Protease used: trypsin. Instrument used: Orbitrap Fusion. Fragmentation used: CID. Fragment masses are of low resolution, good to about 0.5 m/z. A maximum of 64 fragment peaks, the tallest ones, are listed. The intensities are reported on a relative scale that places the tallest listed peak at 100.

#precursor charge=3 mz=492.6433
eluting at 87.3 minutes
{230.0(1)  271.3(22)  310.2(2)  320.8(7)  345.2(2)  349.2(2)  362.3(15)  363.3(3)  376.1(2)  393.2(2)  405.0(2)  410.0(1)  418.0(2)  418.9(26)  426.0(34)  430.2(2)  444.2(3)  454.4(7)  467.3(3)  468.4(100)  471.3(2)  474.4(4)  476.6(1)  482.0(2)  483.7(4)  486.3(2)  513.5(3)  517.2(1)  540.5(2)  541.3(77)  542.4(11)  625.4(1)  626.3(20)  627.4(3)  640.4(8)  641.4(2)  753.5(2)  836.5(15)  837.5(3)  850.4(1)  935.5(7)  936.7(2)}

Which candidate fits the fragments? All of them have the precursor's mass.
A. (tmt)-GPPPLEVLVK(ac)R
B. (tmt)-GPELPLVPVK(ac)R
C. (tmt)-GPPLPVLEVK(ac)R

Answer: B
Matches among the b and y ions: 3 for A, 14 for B and 3 for C.

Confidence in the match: 0.99
Explained peaks: 271.3 y4²⁺, 320.8 y5²⁺, 362.3 b5²⁺, 418.9 b6²⁺, 426.0 y7²⁺, 444.2 y3, 468.4 b7²⁺, 541.3 y4, 542.4 y4+i, 626.3 b4, 627.4 b4+i, 640.4 y5, 641.4 y5+i, 753.5 y6, 836.5 b6, 837.5 b6+i, 935.5 b7, 936.7 b7+i